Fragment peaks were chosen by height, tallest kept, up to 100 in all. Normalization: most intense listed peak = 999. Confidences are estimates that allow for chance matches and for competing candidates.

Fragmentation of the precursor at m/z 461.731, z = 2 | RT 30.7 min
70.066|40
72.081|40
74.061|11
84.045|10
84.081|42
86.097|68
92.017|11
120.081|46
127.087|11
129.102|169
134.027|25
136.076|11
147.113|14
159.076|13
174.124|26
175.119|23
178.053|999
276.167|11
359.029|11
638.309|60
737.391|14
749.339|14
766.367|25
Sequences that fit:
1. [Carbamidomethyl]-VQGVC[Carbamidomethyl]FR - more likely than not
Peak annotations: immonium V (72.081) | immonium Q-NH3 (84.045) | immonium F (120.081) | a1 (129.102) | y1 (175.119) | y5 (638.309) | y6-NH3 (749.339) | y6 (766.367)

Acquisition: Origin (species): Homo sapiens. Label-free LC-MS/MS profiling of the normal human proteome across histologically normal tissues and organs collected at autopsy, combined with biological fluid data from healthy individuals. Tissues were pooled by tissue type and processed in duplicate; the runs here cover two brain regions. Digestion enzyme: trypsin. The measurements used Q Exactive HF as the mass spectrometer and HCD for fragmentation.